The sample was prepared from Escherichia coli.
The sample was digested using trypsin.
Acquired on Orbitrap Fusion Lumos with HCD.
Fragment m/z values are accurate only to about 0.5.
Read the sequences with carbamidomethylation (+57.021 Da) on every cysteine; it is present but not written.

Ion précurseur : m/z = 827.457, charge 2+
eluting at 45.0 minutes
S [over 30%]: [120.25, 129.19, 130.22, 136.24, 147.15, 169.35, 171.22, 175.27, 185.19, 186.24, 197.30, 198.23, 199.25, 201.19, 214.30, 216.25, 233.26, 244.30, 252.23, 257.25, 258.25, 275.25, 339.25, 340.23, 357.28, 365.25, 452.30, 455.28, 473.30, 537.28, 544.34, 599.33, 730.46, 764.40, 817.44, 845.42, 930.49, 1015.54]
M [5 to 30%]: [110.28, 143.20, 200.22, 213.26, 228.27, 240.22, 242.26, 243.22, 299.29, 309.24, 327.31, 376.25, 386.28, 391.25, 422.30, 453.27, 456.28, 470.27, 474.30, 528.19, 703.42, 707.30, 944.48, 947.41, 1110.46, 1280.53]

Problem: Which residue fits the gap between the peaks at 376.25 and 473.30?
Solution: gap=97.05; residue=proline (P); residue mass=97.05

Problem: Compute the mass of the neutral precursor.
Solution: 1652.899 Da. Working: subtract the proton mass 1.00728 from the m/z, then multiply by 2.

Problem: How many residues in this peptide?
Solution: 14 residues long.

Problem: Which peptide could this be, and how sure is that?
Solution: QIDLLHNLYAPTQK
Probability correct: 90%

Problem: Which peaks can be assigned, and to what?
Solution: 473.30 = y4; 129.19 = y1-H2O; 214.30 = a2; 136.24 = immonium Y; 147.15 = y1; 357.28 = b3; 257.25 = y2-H2O; 339.25 = b3-H2O; 452.30 = b4-H2O; 275.25 = y2; 544.34 = y5; 110.28 = immonium H; 474.30 = y4 13C; 242.26 = b2; 703.42 = b6-NH3; 947.41 = b8; 376.25 = y3; 707.30 = y6; 1110.46 = b9; 470.27 = b4